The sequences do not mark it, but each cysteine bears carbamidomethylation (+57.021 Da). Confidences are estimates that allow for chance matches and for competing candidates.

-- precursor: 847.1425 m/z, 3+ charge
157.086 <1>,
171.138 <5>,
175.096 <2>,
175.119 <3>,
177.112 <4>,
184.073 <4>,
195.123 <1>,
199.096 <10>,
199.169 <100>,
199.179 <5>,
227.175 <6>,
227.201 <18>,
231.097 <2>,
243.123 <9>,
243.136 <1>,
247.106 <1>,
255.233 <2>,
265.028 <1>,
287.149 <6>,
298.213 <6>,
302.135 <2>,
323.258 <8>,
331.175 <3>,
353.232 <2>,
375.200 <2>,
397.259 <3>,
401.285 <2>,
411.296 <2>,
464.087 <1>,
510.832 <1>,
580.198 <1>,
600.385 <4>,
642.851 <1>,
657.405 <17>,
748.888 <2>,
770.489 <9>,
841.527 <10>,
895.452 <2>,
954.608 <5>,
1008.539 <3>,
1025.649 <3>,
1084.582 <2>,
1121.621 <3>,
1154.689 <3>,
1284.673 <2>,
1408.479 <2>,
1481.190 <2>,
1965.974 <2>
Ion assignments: 175.119 -> y1, 401.285 -> y3, 600.385 -> y5, 657.405 -> y6, 770.489 -> y7, 841.527 -> y8, 954.608 -> y9, 1025.649 -> y10, 1154.689 -> y11, 227.175 -> b2, 298.213 -> b3, 411.296 -> b4, 1008.539 -> b9, 1121.621 -> b10, 1284.673 -> b11, 199.179 -> a2, 302.135 -> int TEA
Peptide: LIALYFDTALYTEALALGAQLLR
Posterior probability: 0.99
Other contenders: none close
Elemental formula: C120H191N27O33 | Calculated mass: 2538.4098 Da | Precursor mass error: -1.6 ppm | Bond coverage: 15 of 22 | Protein: 26S proteasome non-ATPase regulatory subunit 11 (Rpn6, Q7KLV9) | Location: 133-155 | Organism: Drosophila melanogaster

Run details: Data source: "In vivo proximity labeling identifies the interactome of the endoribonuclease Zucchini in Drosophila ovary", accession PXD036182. Species sampled: Drosophila melanogaster. Sample details: material: ovary; extract: streptavidin-enriched biotinylated peptides. Proteolytic enzyme: trypsin. These are HCD spectra acquired on Orbitrap Eclipse.